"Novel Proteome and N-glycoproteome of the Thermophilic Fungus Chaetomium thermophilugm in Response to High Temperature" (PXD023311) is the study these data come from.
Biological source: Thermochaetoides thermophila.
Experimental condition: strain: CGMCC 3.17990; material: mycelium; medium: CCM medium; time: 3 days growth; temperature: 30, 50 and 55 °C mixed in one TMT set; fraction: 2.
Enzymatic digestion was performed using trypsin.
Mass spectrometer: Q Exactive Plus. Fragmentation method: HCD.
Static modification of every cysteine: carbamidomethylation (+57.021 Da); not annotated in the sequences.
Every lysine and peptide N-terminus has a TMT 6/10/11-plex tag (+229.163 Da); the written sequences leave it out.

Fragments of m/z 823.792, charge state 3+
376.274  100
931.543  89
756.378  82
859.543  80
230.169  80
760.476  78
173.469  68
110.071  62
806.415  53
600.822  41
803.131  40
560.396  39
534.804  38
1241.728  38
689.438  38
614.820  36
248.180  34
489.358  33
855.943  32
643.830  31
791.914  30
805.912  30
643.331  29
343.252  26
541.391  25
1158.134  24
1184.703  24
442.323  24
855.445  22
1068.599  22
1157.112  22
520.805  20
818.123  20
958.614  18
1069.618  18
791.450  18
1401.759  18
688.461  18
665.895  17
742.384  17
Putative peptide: IVVFAGDHCGPEVVAEAIK [0.99]
Elemental formula: C106[13C]8H183N25[15N]2O31S
Calculated monoisotopic mass: 2468.3503 Da
Explained intensity: 76%
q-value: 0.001
Neutral mass: 2468.354 Da
Termini: one end was not made by the enzyme
Fragment annotation:
376.274: y1
931.543: b7
756.378: b12^2+
859.543: y6
230.169: cleaved tag
760.476: y5
110.071: imm H
806.415: b13^2+ iso1
560.396: y3
534.804: b8^2+
1241.728: y10
689.438: y4
614.820: b9^2+
489.358: y2
855.943: y14^2+
643.830: b10^2+ iso1
805.912: b13^2+
643.331: b10^2+
343.252: b1
541.391: b3
1184.703: y9
442.323: b2
855.445: b14^2+
1068.599: b8
958.614: y7
1401.759: y11
688.461: b4